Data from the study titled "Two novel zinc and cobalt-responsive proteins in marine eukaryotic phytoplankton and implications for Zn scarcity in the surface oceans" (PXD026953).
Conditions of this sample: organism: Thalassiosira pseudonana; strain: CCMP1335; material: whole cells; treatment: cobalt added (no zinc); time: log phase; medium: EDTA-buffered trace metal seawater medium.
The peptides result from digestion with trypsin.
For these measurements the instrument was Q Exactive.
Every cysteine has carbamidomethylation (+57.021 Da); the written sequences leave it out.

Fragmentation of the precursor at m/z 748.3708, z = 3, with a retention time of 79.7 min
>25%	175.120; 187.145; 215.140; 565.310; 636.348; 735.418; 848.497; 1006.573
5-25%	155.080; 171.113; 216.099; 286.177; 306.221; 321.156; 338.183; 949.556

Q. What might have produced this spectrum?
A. TLAQTNTTGDSM(+15.99)GTLVANLYR
Confidence in the match: 99%
Other candidates: none in contention

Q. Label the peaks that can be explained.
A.
* 175.120 = y1 +R
* 338.183 = y2 +Y
* 565.310 = y4 +NL
* 636.348 = y5 +A
* 735.418 = y6 +V
* 848.497 = y7 +L
* 949.556 = y8 +T
* 1006.573 = y9 +G
* 215.140 = b2 +TL
* 286.177 = b3 +A
* 321.156 = y2-17
* 187.145 = a2
* 171.113 = internal-VA
* 216.099 = internal-TN